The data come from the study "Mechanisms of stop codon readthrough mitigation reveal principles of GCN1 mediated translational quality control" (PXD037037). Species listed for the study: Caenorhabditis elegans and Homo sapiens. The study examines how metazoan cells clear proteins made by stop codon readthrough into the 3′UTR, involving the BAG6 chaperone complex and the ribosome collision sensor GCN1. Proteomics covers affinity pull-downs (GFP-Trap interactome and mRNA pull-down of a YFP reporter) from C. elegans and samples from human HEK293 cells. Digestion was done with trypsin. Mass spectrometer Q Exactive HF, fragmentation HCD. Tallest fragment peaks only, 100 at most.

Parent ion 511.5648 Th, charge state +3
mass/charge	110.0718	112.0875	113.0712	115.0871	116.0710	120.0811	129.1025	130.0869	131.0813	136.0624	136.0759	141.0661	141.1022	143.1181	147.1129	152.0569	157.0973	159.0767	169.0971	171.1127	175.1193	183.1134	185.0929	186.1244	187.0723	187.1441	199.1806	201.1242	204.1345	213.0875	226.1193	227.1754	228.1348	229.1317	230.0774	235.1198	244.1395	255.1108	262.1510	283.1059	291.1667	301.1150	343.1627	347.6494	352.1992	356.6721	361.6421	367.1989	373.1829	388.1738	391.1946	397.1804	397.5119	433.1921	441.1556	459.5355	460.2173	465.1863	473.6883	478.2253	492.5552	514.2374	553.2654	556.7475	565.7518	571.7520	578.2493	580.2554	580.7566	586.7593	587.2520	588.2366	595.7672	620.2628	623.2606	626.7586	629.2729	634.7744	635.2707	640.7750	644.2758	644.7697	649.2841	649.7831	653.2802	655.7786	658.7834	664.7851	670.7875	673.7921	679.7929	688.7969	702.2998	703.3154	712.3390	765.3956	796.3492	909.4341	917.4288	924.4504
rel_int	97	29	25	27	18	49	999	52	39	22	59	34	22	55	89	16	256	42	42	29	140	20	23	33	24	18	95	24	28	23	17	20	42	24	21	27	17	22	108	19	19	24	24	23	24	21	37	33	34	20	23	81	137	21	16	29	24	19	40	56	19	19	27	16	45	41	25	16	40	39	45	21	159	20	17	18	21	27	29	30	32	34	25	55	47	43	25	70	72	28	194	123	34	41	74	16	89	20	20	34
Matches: no reliable match
Observed mass: 1531.673 Da